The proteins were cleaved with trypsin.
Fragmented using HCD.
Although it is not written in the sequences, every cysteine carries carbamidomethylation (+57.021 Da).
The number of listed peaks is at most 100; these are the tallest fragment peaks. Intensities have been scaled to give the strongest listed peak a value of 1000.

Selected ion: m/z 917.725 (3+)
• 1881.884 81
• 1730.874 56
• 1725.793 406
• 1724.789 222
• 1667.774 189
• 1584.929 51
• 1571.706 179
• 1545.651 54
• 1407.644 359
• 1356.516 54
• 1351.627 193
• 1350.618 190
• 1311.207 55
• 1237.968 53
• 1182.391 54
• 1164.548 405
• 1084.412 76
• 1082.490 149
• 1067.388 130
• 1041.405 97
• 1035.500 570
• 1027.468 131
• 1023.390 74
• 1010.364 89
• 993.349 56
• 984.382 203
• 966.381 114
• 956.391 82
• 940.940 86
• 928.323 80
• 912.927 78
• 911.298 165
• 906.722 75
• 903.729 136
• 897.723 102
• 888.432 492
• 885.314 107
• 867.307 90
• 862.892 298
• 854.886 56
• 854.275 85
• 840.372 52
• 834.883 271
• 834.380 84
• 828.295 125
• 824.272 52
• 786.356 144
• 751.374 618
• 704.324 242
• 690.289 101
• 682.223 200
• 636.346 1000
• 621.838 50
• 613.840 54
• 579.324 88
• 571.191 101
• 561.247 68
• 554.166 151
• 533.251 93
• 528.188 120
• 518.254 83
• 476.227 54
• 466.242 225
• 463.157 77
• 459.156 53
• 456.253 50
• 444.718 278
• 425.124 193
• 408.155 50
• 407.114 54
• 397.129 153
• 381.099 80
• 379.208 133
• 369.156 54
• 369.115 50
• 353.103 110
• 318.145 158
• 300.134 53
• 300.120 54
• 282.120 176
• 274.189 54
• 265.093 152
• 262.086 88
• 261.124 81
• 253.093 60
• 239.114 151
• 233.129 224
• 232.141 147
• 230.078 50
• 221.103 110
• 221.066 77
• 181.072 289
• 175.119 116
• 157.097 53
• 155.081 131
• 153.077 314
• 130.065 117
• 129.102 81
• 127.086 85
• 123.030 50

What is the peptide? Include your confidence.
(+43.01)-HTCEQGDGVGPYGWEFHDGLSFGR
Estimated confidence: 99%

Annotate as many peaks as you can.
127.086 internal GP-CO
129.102 internal GV-CO
153.077 a1+
155.081 internal GP
157.097 internal GV
175.119 y1+
181.072 b1+
230.078 internal GDG
232.141 y2+
233.129 internal PY-CO
253.093 internal HD
261.124 internal PY
262.086 internal TC
282.120 b2+
318.145 internal GPY
379.208 y3+
444.718 y8++
466.242 y4+
518.254 y9++
571.191 b4+
579.324 y5+
636.346 y6+
682.223 b5-NH3+
704.324 y12++
751.374 y7+
834.380 y14++
854.275 b7-NH3+
862.892 y15++
888.432 y8+
911.298 b8-NH3+
928.323 b8+
940.940 y17++
1010.364 b9-NH3+
1035.500 y9+
1067.388 b10-NH3+
1082.490 y20-NH3++
1084.412 b10+
1164.548 y10+
1350.618 y11+
1351.627 y11+ 13C
1407.644 y12+
1667.774 y14+
1724.789 y15+
1725.793 y15+ 13C

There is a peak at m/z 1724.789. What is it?
The peak at m/z 1724.789 is the ion y15+, which here means the last 15 residues (GPYGWEFHDGLSFGR), charge 1+.

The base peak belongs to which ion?
m/z 636.346, ion y6+, the last 6 residues (GLSFGR), charge 1+.

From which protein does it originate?
Mannosyl-oligosaccharide glucosidase (MOGS, Q13724), residues 135 to 158.